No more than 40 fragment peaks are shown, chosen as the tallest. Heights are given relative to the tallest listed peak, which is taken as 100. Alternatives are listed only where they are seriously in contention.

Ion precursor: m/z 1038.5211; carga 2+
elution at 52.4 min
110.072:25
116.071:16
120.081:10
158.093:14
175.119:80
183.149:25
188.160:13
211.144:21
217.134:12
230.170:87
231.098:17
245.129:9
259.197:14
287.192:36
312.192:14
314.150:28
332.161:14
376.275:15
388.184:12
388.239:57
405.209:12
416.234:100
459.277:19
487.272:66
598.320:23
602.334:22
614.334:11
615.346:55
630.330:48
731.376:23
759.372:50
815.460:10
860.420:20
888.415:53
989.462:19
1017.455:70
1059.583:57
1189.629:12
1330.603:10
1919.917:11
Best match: (tmt)-GEAE(me)EEEPFSLPLTER (confidence 90%)
PTMs: a TMT 6/10/11-plex tag on the N-terminus and methylation on E4
Monoisotopic mass: 2075.0262 Da
Error: +0.7 ppm
Intensity explained: 92%
Measured neutral mass: 2075.028 Da
Labelled peaks: 120.081 -> imm(F); 158.093 -> y1-NH3; 175.119 -> y1; 183.149 -> internal-LP-CO; 211.144 -> internal-LP; 217.134 -> internal-PF-CO; 230.170 -> whole tag; 231.098 -> internal-TE; 245.129 -> internal-PF; 259.197 -> a1; 287.192 -> b1; 312.192 -> internal-PLT; 314.150 -> internal-PFS-H2O; 332.161 -> internal-PFS; 388.184 -> y3-NH3; 388.239 -> a2; 405.209 -> y3; 416.234 -> b2; 459.277 -> a3; 487.272 -> b3; 598.320 -> y5-NH3; 602.334 -> a4; 615.346 -> y5; 630.330 -> b4; 731.376 -> a5; 759.372 -> b5; 815.460 -> y7; 860.420 -> a6; 888.415 -> b6; 989.462 -> a7; 1017.455 -> b7; 1059.583 -> y9; 1330.603 -> b10-H2O

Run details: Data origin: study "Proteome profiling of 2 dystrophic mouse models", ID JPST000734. In terms of species, the sample is from Mus musculus. Sample details: strain: C57BL/6 background; material: tibialis anterior muscle; health: mixed: healthy and Duchenne muscular dystrophy models; time: 80 weeks of age; multiplexed genotypes: wild type, mdx, mdx52 (3 mice each); fraction: IEF fraction 18. Proteolysis was carried out with trypsin. Spectra were recorded on Q Exactive using HCD fragmentation.